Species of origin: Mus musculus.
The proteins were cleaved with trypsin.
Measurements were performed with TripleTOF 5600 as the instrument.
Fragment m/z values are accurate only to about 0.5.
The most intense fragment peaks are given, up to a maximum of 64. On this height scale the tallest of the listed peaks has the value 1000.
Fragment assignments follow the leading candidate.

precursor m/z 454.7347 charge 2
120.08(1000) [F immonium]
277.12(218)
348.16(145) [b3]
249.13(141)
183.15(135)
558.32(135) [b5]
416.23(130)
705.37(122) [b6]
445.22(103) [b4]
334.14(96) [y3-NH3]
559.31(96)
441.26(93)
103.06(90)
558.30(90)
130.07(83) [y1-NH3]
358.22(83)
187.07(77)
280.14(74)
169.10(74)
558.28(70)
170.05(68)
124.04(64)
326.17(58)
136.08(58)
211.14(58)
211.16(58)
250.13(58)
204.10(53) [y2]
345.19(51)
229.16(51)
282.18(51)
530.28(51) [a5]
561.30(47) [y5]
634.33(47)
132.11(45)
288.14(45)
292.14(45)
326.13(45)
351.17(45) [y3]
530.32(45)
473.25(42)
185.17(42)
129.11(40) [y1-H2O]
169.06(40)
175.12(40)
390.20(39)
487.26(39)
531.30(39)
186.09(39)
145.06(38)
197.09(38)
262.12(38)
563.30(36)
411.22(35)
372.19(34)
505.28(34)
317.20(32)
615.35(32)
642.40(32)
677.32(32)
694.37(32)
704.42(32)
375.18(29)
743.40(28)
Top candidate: ESMPIFGK 65%; EMPTVFGK 25%
Observed mass: 907.455 Da